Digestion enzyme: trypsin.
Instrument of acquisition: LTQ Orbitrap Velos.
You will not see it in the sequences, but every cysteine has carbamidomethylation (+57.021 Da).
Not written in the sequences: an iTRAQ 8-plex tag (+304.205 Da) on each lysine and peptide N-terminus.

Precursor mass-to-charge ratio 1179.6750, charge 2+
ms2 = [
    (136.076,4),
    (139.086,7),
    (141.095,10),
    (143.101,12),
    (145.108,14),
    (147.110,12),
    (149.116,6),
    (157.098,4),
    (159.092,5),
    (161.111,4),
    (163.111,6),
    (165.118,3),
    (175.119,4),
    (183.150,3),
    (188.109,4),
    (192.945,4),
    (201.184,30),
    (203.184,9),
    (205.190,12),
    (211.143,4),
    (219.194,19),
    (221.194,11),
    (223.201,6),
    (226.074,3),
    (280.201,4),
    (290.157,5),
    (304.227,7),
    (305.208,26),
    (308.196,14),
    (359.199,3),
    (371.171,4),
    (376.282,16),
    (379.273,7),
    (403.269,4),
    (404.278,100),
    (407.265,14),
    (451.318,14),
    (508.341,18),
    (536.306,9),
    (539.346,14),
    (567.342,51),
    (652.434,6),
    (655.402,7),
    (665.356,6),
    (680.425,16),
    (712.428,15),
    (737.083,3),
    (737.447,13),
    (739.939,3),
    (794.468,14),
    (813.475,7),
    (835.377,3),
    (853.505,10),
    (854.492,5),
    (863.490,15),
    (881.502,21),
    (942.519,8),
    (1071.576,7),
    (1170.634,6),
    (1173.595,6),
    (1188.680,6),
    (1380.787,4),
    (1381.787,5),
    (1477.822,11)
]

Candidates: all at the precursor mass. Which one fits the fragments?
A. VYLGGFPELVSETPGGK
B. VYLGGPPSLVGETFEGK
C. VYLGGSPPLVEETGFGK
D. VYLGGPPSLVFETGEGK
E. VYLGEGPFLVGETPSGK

C, that is, VYLGGSPPLVEETGFGK. Matched b and y ions stand at 7 for A, 10 for B, 17 for C, 10 for D and 6 for E.

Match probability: 90%
Labelled peaks: 451.318 y1; 508.341 y2; 655.402 y3; 712.428 y4; 813.475 y5; 942.519 y6; 1071.576 y7; 1170.634 y8; 1380.787 y10; 1477.822 y11; 404.278 b1; 567.342 b2; 680.425 b3; 737.447 b4; 794.468 b5; 881.502 b6; 1188.680 b9; 863.490 b6-H2O; 376.282 a1; 539.346 a2; 652.434 a3; 853.505 a6; 183.150 int(PL-CO); 211.143 int(PL); 308.196 int(PPL); 407.265 int(PPLV); 536.306 int(PPLVE); 136.076 Imm-Y; 1381.787 y10 iso1